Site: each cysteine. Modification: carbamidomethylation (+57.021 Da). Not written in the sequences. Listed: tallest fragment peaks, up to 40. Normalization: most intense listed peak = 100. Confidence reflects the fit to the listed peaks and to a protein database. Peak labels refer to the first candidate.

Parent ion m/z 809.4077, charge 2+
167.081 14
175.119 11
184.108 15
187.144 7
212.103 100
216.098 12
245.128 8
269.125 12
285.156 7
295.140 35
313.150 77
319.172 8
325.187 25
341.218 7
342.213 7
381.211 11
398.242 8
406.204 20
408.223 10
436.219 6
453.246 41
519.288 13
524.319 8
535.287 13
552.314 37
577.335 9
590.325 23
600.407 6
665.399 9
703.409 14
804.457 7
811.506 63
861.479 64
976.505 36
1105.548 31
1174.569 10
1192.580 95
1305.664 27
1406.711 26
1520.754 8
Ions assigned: 175.119 -> y1, 184.108 -> a2, 212.103 -> b2, 216.098 -> int(NT), 285.156 -> a3, 295.140 -> b3-18, 313.150 -> b3, 319.172 -> y3, 406.204 -> y4, 408.223 -> b4-18, 519.288 -> y5, 590.325 -> y6, 703.409 -> y7, 804.457 -> y8, 861.479 -> y9, 976.505 -> y10, 1105.548 -> y11, 1174.569 -> y12-18, 1192.580 -> y12, 1305.664 -> y13, 1406.711 -> y14, 1520.754 -> y15
Best candidate: PNTLSEDGTIALSGSR
Conf.: 0.99
Theoretical neutral mass: 1616.8006 Da
Explained intensity: 69%
Backbone bonds with an ion: 14 of 15
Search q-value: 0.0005
Measured neutral mass: 1616.801 Da
Stretches of unproven order: G14-S15

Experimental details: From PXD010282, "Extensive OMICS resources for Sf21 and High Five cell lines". The study's record names Spodoptera frugiperda and Trichoplusia ni. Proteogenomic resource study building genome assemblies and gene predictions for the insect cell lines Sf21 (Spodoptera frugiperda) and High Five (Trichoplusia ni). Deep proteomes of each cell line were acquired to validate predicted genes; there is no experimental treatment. Experimental condition: strain: Sf21; material: cells; extract: tryptic peptides, high pH reversed-phase prefractionated; method: MaxQuant Andromeda peak list, HCD FTMS. Protein digestion was performed with trypsin. Note that fragments of known charge are reported as if singly charged.